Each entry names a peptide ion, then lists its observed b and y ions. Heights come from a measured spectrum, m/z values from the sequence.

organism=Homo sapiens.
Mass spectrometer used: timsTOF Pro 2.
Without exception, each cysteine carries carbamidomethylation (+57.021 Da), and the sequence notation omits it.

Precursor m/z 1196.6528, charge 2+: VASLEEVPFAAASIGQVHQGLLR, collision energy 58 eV
371.229 0.186 <b4>
458.309 0.431 <y4>
500.271 0.489 <b5>
586.367 0.532 <y5>
629.314 0.888 <b6>
723.426 0.542 <y6>
728.383 1.000 <b7>
822.494 0.309 <y7>
825.435 0.681 <b8>
950.553 0.431 <y8>
972.504 0.277 <b9>
1007.574 0.319 <y9>
1043.541 0.181 <b10>
1114.578 0.202 <b11>
1120.659 0.207 <y10>
1207.691 0.133 <y11>
1272.647 0.266 <b13>
1278.728 0.059 <y12>
1349.765 0.261 <y13>
1420.802 0.298 <y14>
1567.870 0.420 <y15>
1664.923 0.479 <y16>
1669.880 0.170 <b17>

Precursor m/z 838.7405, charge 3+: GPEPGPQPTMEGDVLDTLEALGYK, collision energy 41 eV
284.124 0.899 <b3>
310.176 0.492 <y2>
367.198 0.428 <y3>
438.198 0.392 <b5>
447.750 0.762 <y8++>
480.282 0.365 <y4>
551.319 0.450 <y5>
611.340 0.566 <y11++>
663.310 0.889 <b7>
680.361 1.000 <y6>
760.362 0.270 <b8>
793.445 0.444 <y7>
827.406 0.048 <y15++>
861.410 0.434 <b9>
894.493 0.545 <y8>
992.451 0.450 <b10>
1009.520 0.916 <y9>
1039.012 0.302 <y19++>
1116.049 0.360 <y21++>
1121.493 0.201 <b11>
1122.604 0.328 <y10>
1178.515 0.058 <b12>
1180.570 0.190 <y22++>
1221.672 0.281 <y11>
1293.542 0.281 <b13>
1392.610 0.132 <b14>

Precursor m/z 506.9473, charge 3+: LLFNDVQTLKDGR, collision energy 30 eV
347.167 0.278 <y3>
409.230 0.795 <y7++>
475.262 0.371 <y4>
516.278 0.510 <y9++>
573.299 0.550 <y10++>
588.346 0.324 <y5>
644.351 0.576 <b11++>
646.833 1.000 <y11++>
689.394 0.689 <y6>
703.375 0.729 <y12++>
817.453 0.669 <y7>
916.521 0.152 <y8>
1031.548 0.563 <y9>
1292.659 0.060 <y11>

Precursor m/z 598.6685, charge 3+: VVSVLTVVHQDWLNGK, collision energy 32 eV
159.592 0.018 <y3++>
199.144 0.194 <b2>
204.134 0.055 <y2>
286.176 0.198 <b3>
318.177 0.256 <y3>
385.245 0.102 <b4>
431.261 0.139 <y4>
499.246 0.203 <y8++>
548.780 0.403 <y9++>
598.315 0.254 <y10++>
599.376 0.104 <b6>
617.341 0.145 <y5>
648.838 0.233 <y11++>
705.380 0.589 <y12++>
732.367 0.141 <y6>
738.914 0.182 <b13++>
754.915 0.188 <y13++>
798.431 1.000 <y14++>
847.965 0.125 <y15++>
860.426 0.294 <y7>
997.485 0.364 <y8>
1096.553 0.161 <y9>
1195.622 0.115 <y10>
1296.670 0.147 <y11>
1409.754 0.115 <y12>

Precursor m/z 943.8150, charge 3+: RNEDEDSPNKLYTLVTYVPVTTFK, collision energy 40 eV
515.221 0.238 <b4>
593.260 0.587 <b10++>
644.263 0.561 <b5>
692.398 0.571 <y6>
759.290 0.418 <b6>
781.858 0.566 <b13++>
791.466 0.206 <y7>
887.934 1.000 <b15++>
954.529 0.492 <y8>
1036.077 0.196 <y18++>
1055.577 0.206 <y9>
1368.777 0.270 <y12>

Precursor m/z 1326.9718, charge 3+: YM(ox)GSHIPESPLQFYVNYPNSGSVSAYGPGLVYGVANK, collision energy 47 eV
431.261 0.750 <y4>
488.283 1.000 <y5>
651.346 0.441 <y6>
705.302 0.243 <b6>
883.416 0.640 <b15++>
940.438 0.493 <b16++>
968.992 0.471 <y20++>
1017.573 0.574 <y10>
1021.969 0.338 <b17++>
1050.523 0.706 <y21++>
1074.594 0.353 <y11>
1237.658 0.169 <y12>
1371.629 0.485 <b25++>
1453.161 0.551 <b26++>
1524.759 0.934 <y29++>

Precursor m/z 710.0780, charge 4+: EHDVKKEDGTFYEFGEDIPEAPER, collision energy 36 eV
267.109 0.066 <b2>
349.677 0.262 <y6++>
382.136 0.158 <b3>
401.214 0.092 <y3>
406.219 0.064 <y7++>
472.251 0.129 <y4>
481.204 0.074 <b4>
570.270 0.077 <b10++>
601.294 0.298 <y5>
609.299 0.120 <b5>
643.804 0.183 <b11++>
694.820 0.178 <y12++>
698.347 1.000 <y6>
725.336 0.158 <b12++>
737.394 0.096 <b6>
776.352 0.114 <y13++>
789.857 0.166 <b13++>
811.431 0.084 <y7>
863.391 0.137 <b14++>
891.902 0.117 <b15++>
926.458 0.166 <y8>
956.423 0.048 <b16++>
981.464 0.092 <b8>
1013.937 0.160 <b17++>
1055.500 0.132 <y9>
1070.479 0.096 <b18++>
1112.522 0.056 <y10>
1286.601 0.105 <b11>
1578.707 0.099 <b13>

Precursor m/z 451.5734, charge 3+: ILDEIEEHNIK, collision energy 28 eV
260.197 0.744 <y2>
342.202 0.632 <b3>
374.240 1.000 <y3>
441.738 0.440 <y7++>
471.245 0.295 <b4>
490.240 0.329 <b8++>
506.259 0.457 <y8++>
511.299 0.321 <y4>
563.772 0.461 <y9++>
620.314 0.846 <y10++>
640.341 0.269 <y5>
713.372 0.316 <b6>
769.384 0.859 <y6>
882.468 1.000 <y7>
1011.511 0.372 <y8>
1126.537 0.312 <y9>